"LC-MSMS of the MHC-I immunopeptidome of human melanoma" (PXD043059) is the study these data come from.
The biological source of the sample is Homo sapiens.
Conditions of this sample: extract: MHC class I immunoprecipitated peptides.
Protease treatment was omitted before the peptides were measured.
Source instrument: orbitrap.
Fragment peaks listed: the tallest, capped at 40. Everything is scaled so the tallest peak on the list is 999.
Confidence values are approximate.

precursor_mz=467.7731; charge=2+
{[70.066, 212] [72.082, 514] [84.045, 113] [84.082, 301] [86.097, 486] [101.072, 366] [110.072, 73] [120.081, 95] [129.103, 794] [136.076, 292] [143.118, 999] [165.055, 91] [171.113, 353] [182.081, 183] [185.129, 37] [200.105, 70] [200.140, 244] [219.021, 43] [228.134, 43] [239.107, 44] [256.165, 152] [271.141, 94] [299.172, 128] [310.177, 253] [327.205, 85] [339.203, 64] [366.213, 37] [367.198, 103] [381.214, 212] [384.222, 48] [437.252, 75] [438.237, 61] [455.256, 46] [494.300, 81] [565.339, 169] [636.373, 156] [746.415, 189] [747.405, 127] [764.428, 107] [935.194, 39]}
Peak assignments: 182.081 -> y1; 310.177 -> y2; 381.214 -> y3; 494.300 -> y4; 565.339 -> y5; 636.373 -> y6; 764.428 -> y7; 171.113 -> b2; 299.172 -> b3; 747.405 -> y7-NH3; 143.118 -> a2; 185.129 -> AL internal; 200.105 -> QA internal; 200.140 -> AK internal; 228.134 -> VQ internal; 256.165 -> AAL internal; 271.141 -> QAA internal; 327.205 -> AALA internal; 384.222 -> QAAL internal; 72.082 -> imm. V; 84.045 -> imm. Q-NH3; 84.082 -> imm. K-NH3; 86.097 -> imm. L/I; 101.072 -> imm. Q; 136.076 -> imm. Y
ID: AVQAALAKY (99%)
Monoisotopic mass: 933.5284 Da
Precursor error: +3.5 ppm
Explained intensity: 74%
Bond coverage: 7 of 8
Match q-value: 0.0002
Source protein: Disco-interacting protein 2 homolog A (DIP2A, Q14689)
Location: 100-108
Taxon: Homo sapiens
Measured neutral mass: 933.532 Da
Order not fixed by the main ion series: A1-V2